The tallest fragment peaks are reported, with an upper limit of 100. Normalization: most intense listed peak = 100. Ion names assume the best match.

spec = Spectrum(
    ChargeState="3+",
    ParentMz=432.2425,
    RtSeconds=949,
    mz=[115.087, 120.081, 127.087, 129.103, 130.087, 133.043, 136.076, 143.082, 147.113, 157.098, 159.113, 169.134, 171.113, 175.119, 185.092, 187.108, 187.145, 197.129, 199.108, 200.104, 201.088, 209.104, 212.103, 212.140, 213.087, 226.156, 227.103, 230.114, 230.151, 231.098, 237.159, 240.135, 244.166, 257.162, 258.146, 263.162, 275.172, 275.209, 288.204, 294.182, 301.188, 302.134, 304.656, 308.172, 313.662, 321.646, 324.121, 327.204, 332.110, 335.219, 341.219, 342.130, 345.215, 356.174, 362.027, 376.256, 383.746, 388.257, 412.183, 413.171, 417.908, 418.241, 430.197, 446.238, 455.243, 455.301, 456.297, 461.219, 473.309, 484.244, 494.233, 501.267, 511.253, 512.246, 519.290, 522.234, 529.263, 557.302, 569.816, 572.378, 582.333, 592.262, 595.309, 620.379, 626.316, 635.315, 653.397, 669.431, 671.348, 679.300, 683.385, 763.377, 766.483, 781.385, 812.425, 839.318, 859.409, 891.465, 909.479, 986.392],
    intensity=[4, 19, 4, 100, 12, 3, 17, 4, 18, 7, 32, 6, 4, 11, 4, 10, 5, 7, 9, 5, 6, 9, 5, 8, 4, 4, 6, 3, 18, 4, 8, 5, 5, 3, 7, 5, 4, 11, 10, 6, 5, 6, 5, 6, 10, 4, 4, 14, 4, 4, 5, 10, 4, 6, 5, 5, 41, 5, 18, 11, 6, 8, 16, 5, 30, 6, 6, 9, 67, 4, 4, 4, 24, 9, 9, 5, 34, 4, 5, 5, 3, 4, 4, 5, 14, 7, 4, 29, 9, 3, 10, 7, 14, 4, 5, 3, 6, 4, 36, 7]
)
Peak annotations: 147.113 = y1; 275.172 = y2; 388.257 = y3; 263.162 = y4(2+); 582.333 = y5; 683.385 = y6; 812.425 = y7; 909.479 = y8; 455.243 = y8(2+); 519.290 = y9(2+); 569.816 = y10(2+); 157.098 = b1; 258.146 = b2; 130.087 = y1-NH3; 257.162 = y2-H2O; 891.465 = y8-H2O; 446.238 = y8-H2O(2+); 240.135 = b2-H2O; 595.309 = b5-NH3; 129.103 = a1; 230.151 = a2; 308.172 = int GHL; 327.204 = int TKP; 522.234 = int PETGH; 635.315 = int PETGHL
Candidate: (+43.01)-LTKPETGHLQK (probable)
Modifications: carbamylation on the N-terminus
Elemental formula: C56H95N17O18
Calculated monoisotopic mass: 1293.7041 Da
Precursor error: +1.2 ppm
Bonds covered: 10 of 10
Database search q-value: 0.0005
Measured neutral mass: 1293.706 Da
Order not shown by the fragments: none

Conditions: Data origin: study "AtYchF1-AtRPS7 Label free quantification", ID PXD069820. The sample was sourced from Arabidopsis thaliana. Total protein from 11-day-old whole seedlings, chloroform-methanol precipitation, urea lysis, DTT/iodoacetamide, overnight tryptic digestion, C18 desalting; label-free LC-MS/MS on an Orbitrap Fusion Lumos. Sample conditions: material: whole seedlings; time: 11 days old. The proteins were cleaved with trypsin. Instrument: Orbitrap Fusion Lumos, HCD.